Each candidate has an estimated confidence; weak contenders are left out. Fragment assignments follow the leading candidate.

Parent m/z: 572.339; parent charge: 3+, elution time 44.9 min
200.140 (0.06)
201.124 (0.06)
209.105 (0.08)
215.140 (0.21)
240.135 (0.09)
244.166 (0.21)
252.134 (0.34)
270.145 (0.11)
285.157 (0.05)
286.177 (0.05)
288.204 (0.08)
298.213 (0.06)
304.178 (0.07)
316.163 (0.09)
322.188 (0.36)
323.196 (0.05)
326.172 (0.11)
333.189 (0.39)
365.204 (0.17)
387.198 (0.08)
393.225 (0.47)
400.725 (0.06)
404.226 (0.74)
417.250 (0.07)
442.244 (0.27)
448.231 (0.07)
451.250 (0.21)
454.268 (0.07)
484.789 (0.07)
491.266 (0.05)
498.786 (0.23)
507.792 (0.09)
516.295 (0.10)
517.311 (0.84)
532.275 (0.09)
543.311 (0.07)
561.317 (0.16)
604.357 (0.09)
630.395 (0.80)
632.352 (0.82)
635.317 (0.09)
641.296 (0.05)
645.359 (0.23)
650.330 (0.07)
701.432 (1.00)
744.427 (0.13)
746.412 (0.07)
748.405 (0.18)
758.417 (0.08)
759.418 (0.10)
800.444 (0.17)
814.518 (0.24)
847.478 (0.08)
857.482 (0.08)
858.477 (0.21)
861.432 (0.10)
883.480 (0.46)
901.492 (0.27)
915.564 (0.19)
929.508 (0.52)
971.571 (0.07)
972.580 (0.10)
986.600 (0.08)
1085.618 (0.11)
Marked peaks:
m/z 333.189: y3+
m/z 404.226: y4+
m/z 517.311: y5+
m/z 630.395: y6+
m/z 701.432: y7+
m/z 814.518: y8+
m/z 915.564: y9+
m/z 986.600: y10+
m/z 322.188: b3+
m/z 393.225: b4+
m/z 561.317: b6+
m/z 632.352: b7+
m/z 365.204: b8++
m/z 800.444: b9+
m/z 400.725: b9++
m/z 901.492: b10+
m/z 451.250: b10++
m/z 507.792: b11++
m/z 1085.618: b12+
m/z 543.311: b12++
m/z 316.163: y3-NH3+
m/z 387.198: y4-NH3+
m/z 304.178: b3-H2O+
m/z 883.480: b10-H2O+
m/z 442.244: b10-H2O++
m/z 498.786: b11-H2O++
m/z 604.357: a7+
m/z 209.105: internal-HA
m/z 215.140: internal-TL
m/z 240.135: internal-APA
m/z 252.134: internal-PAT-H2O
m/z 270.145: internal-PAT
m/z 286.177: internal-ATL
m/z 298.213: internal-LAL
m/z 454.268: internal-PATLA
Best match: ALHAPAAPATLALLAGTR
Match confidence: 99%
Mods: none
Bond coverage: 12 of 17
Protein's organism: Galleria mellonella
Measured neutral mass: 1713.995 Da
Residues whose order the peaks leave open: A1-H3, P5-A6, G16-R18

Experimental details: The sample was prepared from Galleria mellonella. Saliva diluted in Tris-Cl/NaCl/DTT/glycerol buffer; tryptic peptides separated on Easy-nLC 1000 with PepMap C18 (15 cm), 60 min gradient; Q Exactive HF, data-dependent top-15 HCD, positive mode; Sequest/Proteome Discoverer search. Sample details: material: saliva; time: larva; medium: beeswax. The digestion used trypsin. The instrument used was Q Exactive HF.